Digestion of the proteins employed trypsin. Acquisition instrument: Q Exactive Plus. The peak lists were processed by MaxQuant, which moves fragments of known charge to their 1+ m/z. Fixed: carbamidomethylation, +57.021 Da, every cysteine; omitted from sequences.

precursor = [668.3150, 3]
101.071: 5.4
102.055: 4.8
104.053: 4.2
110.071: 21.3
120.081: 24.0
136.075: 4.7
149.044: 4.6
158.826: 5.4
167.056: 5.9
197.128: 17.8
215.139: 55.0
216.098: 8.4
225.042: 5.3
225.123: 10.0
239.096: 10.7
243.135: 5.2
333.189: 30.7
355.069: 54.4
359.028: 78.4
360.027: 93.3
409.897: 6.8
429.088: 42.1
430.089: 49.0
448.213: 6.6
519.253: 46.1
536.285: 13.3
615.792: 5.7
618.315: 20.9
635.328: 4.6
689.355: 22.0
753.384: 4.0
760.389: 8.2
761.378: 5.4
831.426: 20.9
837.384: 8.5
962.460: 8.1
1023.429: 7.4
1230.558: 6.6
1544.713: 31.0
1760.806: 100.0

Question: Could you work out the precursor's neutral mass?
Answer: Neutral mass: 2001.923 Da; formula: (m/z − 1.00728) × 3.

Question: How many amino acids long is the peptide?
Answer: A total of 19 residues.

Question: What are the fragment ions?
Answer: 333.189 y3, 448.213 y4, 519.253 y5, 618.315 y6, 689.355 y7, 760.389 y8, 831.426 y9, 962.460 y10, 1230.558 y12, 615.792 y12++, 1544.713 y15, 837.384 y16++, 1760.806 y17, 243.135 b2, 216.098 y4-NH3++, 225.123 b2-H2O, 102.055 a1, 215.139 a2, 101.071 imm. Q, 104.053 imm. M, 110.071 imm. H

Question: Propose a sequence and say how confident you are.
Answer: ELSESQVHMMAAAVADGTR [99%]

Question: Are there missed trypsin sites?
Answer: No missed sites.

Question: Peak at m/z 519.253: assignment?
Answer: The ion y5 accounts for m/z 519.253: the last 5 residues (ADGTR), charge 1+.

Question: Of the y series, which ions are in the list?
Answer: y3, y4, y5, y6, y7, y8, y9, y10, y12, y15, y16 and y17.